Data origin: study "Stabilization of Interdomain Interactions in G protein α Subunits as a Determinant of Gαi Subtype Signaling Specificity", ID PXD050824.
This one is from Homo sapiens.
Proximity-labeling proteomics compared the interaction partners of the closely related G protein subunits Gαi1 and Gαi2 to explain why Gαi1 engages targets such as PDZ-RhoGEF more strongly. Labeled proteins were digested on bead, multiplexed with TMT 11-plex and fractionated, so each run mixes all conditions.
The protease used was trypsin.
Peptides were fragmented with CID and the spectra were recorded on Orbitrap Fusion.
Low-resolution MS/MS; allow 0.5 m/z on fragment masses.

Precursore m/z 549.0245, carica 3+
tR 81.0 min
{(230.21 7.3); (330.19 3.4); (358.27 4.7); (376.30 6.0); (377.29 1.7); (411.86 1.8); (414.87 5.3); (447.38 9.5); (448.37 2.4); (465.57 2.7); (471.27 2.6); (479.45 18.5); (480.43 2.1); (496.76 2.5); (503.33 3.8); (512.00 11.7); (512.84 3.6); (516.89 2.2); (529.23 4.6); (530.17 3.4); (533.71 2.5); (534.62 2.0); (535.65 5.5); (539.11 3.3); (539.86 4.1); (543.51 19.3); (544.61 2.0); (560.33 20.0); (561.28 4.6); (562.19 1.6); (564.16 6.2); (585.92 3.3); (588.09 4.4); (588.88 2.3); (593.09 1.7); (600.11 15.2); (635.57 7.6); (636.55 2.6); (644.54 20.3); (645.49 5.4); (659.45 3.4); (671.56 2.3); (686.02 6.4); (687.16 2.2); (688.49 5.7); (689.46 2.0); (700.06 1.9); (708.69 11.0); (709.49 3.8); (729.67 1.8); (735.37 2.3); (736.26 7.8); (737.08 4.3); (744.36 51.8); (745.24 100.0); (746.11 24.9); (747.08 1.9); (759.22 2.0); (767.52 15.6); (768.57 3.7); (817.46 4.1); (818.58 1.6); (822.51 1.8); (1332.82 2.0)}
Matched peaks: 376.30 (y1); 447.38 (y2); 560.33 (y3); 688.49 (y4); 817.46 (y5); 588.09 (y6^2); 644.54 (y7^2); 471.27 (b2); 414.87 (b3^2); 479.45 (b4^2); 543.51 (b5^2); 600.11 (b6^2); 330.19 (a1); 377.29 (y1+i); 448.37 (y2+i); 561.28 (y3+i); 689.46 (y4+i); 818.58 (y5+i)
Matches:
  (tmt)-QLK(tmt)EQLAK(tmt), probability 0.98
Calculated mass: 1644.0543 Da | Precursor mass error: -1.6 ppm | Matched intensity: 29% | Backbone bonds with an ion: 7 of 7 | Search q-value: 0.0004